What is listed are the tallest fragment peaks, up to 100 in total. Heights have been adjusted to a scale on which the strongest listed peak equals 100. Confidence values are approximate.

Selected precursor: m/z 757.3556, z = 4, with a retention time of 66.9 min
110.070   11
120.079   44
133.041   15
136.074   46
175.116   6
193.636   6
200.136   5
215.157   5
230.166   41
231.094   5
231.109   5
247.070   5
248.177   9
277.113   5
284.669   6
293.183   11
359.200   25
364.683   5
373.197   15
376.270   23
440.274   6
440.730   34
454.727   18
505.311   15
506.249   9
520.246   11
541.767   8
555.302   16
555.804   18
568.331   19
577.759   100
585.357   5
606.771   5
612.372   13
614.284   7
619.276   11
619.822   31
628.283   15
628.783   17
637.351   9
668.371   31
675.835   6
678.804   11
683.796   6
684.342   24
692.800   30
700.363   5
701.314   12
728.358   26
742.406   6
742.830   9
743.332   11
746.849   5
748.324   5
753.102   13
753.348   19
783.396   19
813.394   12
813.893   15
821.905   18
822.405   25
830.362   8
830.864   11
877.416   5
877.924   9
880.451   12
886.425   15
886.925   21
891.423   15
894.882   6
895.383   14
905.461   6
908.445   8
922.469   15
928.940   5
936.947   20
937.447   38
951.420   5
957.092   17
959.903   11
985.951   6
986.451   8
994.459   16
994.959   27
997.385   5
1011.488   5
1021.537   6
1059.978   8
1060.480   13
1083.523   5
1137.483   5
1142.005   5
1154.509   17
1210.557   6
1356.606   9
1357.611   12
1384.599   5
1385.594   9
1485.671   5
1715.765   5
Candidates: {"[+229.1629]-RAQC[+57.0215]YMDTEQFEEAVRDYEK[+229.1629]": "99%"}
Modifications: a TMT 6/10/11-plex tag on the N-terminus, carbamidomethylation on C4 and a TMT 6/10/11-plex tag on K20
Elemental formula: C124[13C]8H202N32[15N]2O43S2
Monoisotopic mass: 3025.4316 Da
Error: -12.6 ppm
Share of listed intensity explained: 78%
Protein's organism: Mus musculus
Precursor neutral mass: 3025.393 Da
Ions assigned: 120.079 -> imm(F), 133.041 -> imm(C(cam)), 136.074 -> imm(Y), 193.636 -> b1 2+, 230.166 -> tag ion, 231.094 -> internal TE, 247.070 -> internal MD, 277.113 -> internal FE, 284.669 -> b3-NH3 2+, 293.183 -> b3 2+, 364.683 -> b4-NH3 2+, 373.197 -> b4 2+, 376.270 -> y1, 440.274 -> b2-NH3, 454.727 -> b5 2+, 505.311 -> y2, 520.246 -> b6 2+, 555.302 -> y7 2+, 555.804 -> y7 2+ M+1, 568.331 -> b3-NH3, 577.759 -> b7 2+, 585.357 -> b3, 619.276 -> b8-H2O 2+, 619.822 -> y8 2+, 628.283 -> b8 2+, 628.783 -> b8 2+ M+1, 668.371 -> y3, 675.835 -> y9-NH3 2+, 683.796 -> b9-H2O 2+, 684.342 -> y9 2+, 692.800 -> b9 2+, 728.358 -> b4-NH3, 748.324 -> b10-NH3 2+, 753.102 -> prec-NH3 4+, 753.348 -> prec-NH3 4+ M+1, 783.396 -> y4, 813.394 -> y11-NH3 2+, 813.893 -> y11-NH3 2+ M+1, 821.905 -> y11 2+, 822.405 -> y11 2+ M+1, 830.362 -> b11 2+, 830.864 -> b11 2+ M+1, 877.416 -> y12-H2O 2+, 877.924 -> y12-H2O 2+ M+1, 880.451 -> a5, 886.425 -> y12 2+, 886.925 -> y12 2+ M+1, 891.423 -> b5-NH3, 894.882 -> b12 2+, 908.445 -> b5, 922.469 -> y5-NH3, 936.947 -> y13 2+, 937.447 -> y13 2+ M+1, 985.951 -> y14-NH3 2+, 986.451 -> y14-NH3 2+ M+1, 994.459 -> y14 2+, 994.959 -> y14 2+ M+1, 1021.537 -> y6-NH3, 1059.978 -> y15 2+, 1060.480 -> y15 2+ M+1, 1137.483 -> b7-NH3, 1154.509 -> b7, 1356.606 -> a9, 1357.611 -> a9 M+1, 1384.599 -> b9, 1385.594 -> b9 M+1

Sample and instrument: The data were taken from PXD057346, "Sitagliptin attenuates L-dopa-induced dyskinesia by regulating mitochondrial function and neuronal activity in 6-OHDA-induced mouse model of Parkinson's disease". The specimen is from Mus musculus. Sample details: run type: fraction series; material: striatum; mixed conditions: vehicle + L-dopa and sitagliptin + L-dopa; fraction: fraction 09. The protease used was trypsin. Peptides were fragmented with HCD and the spectra were recorded on Orbitrap Exploris 240.